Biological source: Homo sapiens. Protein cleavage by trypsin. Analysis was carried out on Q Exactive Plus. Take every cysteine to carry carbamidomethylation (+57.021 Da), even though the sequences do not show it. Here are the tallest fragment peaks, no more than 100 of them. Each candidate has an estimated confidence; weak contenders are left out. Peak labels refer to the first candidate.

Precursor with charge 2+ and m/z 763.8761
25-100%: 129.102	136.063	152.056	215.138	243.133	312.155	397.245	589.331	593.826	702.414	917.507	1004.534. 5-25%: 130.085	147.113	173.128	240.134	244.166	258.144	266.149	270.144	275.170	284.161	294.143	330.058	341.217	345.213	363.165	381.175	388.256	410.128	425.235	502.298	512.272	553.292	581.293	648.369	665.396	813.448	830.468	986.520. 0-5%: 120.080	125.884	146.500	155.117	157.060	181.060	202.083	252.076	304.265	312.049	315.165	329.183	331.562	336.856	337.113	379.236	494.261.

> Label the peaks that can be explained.
m/z 147.113: y1 +K
m/z 275.170: y2 +Q
m/z 388.256: y3 +L
m/z 502.298: y4 +N
m/z 589.331: y5 +S
m/z 702.414: y6 +L
m/z 830.468: y7 +Q
m/z 917.507: y8 +S
m/z 1004.534: y9 +S
m/z 243.133: b2 +IE
m/z 410.128: b3 +S(ph)
m/z 129.102: y1-H2O
m/z 130.085: y1-NH3
m/z 258.144: y2-NH3
m/z 813.448: y7-NH3
m/z 986.520: y9-H2O
m/z 494.261: y9-NH3 2+
m/z 593.826: y11-H3PO4 2+
m/z 312.155: b3-H3PO4
m/z 425.235: b4-H3PO4
m/z 512.272: b5-H3PO4
m/z 215.138: a2
m/z 202.083: int SN
m/z 315.165: int LSN
m/z 329.183: int SQL

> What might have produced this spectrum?
IES(ph)LSSQLSNLQK - 0.99

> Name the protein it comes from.
Lamin-B1 (LMNB1, P20700), residues 300 to 312.

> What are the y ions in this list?
y1, y2, y3, y4, y5, y6, y7, y8 and y9.

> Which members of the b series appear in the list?
b2 and b3.